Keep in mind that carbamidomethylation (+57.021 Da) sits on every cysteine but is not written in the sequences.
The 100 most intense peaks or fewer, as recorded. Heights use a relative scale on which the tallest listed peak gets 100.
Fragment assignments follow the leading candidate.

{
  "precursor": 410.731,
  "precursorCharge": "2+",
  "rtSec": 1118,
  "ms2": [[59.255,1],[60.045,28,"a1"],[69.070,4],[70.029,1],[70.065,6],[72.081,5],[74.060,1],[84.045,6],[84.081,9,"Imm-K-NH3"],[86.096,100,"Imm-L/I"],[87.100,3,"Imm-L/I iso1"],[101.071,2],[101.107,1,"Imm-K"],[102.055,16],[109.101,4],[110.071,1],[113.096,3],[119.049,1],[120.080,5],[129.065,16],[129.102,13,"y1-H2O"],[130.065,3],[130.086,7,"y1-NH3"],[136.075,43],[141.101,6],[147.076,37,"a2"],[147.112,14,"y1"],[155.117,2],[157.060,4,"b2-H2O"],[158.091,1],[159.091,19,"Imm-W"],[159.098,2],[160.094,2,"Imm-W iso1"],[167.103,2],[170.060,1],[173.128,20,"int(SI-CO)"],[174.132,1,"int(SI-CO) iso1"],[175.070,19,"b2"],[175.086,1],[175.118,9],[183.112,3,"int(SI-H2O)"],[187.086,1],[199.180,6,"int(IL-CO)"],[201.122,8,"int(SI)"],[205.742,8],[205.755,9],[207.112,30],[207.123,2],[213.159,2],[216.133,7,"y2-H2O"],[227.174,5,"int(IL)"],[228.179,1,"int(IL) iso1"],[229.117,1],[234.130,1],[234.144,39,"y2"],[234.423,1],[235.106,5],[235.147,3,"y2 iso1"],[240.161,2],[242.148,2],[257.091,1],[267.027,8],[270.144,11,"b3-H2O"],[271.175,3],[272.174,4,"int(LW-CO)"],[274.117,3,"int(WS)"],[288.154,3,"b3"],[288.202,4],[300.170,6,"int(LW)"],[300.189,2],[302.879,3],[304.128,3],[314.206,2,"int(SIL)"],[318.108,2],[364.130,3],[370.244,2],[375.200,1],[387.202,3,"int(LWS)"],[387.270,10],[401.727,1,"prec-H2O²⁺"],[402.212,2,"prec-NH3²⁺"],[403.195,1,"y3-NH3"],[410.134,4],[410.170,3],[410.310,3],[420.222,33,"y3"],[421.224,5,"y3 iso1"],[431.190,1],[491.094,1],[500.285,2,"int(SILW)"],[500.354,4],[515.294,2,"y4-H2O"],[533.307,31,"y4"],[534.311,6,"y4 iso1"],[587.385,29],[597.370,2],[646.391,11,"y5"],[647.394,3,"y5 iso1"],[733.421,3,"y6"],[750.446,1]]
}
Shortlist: {"SSILWSK": 0.99}
PTMs: none; Formula: C38H61N9O11; Intensity explained: 62%; Cleavages seen: 6 of 6; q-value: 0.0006; Precursor neutral mass: 819.447 Da

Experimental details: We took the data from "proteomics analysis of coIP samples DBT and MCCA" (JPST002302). Origin (species): Mus musculus. Sample details: genotype: wild type; treatment: anti-DBT antibody pull-down. The sample was digested using trypsin. Spectra were recorded on Q Exactive using HCD fragmentation.